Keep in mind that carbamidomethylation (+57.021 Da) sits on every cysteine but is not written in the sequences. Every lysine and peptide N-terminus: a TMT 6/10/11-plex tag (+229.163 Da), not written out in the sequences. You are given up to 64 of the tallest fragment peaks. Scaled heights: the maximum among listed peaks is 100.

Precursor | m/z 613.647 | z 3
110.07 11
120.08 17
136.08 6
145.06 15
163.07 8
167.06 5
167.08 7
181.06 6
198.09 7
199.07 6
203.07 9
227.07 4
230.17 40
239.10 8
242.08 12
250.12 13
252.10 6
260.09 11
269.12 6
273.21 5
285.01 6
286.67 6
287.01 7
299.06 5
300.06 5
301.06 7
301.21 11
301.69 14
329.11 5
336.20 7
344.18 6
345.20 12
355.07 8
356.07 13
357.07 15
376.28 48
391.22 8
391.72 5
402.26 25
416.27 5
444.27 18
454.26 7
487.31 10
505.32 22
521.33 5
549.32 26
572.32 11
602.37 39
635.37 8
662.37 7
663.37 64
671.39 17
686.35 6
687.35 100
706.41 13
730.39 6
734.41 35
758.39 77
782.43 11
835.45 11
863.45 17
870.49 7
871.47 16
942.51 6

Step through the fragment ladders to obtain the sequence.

For precursor m/z 613.647 and charge 3+: neutral mass 1837.919 Da.

Reading the y ions from the C-terminus, with water plus a proton (19.018) as the start:
y1 376.28: +357.26 = K(+229.16)
y2 505.32: +129.04 = E
y3 602.37: +97.05 = P
From the final y ion to the full peptide (MH+): 1236.56 = a stretch that the mass alone does not identify

b ladder, read from the N-terminal end, beginning with a proton (1.007):
b1 345.20: +344.19 = D with the terminal +229.16
b2 444.27: +99.07 = V
b3 572.32: +128.05 = Q
b4 687.35: +115.03 = D
b5 758.39: +71.04 = A
b6 871.47: +113.08 = L/I
b7 942.51: +71.04 = A

Joining the ladders at b 942.51 and y 602.37: 295.05 = a stretch that the mass alone does not identify

Combined: DVQDALA(295.05 Da)PEK. These steps give only the mass of each gap. L = Leu or Ile.

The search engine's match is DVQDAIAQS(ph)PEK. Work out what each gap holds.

Gap 295.05 -> QS(ph) (295.057)
Total: 1837.923 Da calculated, 1837.919 Da from the precursor.

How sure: 0.99
Annotated peaks: 687.35 = b4, 758.39 = b5, 376.28 = y1, 230.17 = tag ion, 602.37 = y3, 505.32 = y2, 444.27 = b2, 671.39 = y4-H3PO4, 871.47 = b6, 301.69 = y3 2+, 345.20 = b1, 572.32 = b3, 487.31 = y2-H2O, 336.20 = y4-H3PO4 2+, 870.49 = y6-H3PO4, 730.39 = a5, 942.51 = b7, 416.27 = a2